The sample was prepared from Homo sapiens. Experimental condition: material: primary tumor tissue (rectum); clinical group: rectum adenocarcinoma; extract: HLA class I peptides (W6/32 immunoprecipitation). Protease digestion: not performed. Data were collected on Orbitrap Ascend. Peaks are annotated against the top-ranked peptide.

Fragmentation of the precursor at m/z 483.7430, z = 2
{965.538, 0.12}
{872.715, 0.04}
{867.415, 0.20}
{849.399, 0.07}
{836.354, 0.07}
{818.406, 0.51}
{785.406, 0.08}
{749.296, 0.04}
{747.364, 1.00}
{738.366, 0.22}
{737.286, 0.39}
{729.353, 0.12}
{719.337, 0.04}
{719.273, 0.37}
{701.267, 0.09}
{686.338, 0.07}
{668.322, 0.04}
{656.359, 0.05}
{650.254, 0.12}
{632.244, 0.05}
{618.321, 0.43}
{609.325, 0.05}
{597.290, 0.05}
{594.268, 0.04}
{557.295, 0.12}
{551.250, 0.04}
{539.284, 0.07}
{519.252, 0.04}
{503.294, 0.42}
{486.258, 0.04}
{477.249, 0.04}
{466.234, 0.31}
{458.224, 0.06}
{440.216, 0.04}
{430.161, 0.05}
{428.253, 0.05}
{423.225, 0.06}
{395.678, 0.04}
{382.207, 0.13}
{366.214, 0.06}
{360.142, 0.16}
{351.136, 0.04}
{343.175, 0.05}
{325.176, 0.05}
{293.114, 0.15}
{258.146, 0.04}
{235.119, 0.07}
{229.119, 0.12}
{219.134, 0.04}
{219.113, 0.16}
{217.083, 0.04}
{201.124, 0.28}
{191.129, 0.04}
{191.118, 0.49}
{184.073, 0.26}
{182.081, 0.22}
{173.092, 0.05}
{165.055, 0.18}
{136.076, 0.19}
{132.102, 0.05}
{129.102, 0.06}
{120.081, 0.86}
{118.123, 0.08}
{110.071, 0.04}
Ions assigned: 182.081 (y1+ +Y), 609.325 (y5+), 738.366 (y6+ +E), 867.415 (y7+ +E), 229.119 (b2+ +VE), 486.258 (b4+ +EK), 557.295 (b5+ +A), 656.359 (b6+ +V), 785.406 (b7+ +E), 293.114 (y2-H2O+), 849.399 (y7-H2O+), 235.119 (b4-NH3++), 539.284 (b5-H2O+), 201.124 (a2+), 428.253 (internal EKAV), 458.224 (internal EEKA), 136.076 (imm Y)
Suggested sequence: VEEKAVEY
Probability: 0.99
Modified residues: none; Theoretical neutral mass: 965.4706 Da; Precursor error: +0.9 ppm; Explained intensity: 21%; Bond coverage: 7 of 7; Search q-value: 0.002; Source protein: Glutamine--fructose-6-phosphate aminotransferase [isomerizing] 1 (GFPT1, Q06210); Order taken from the database: none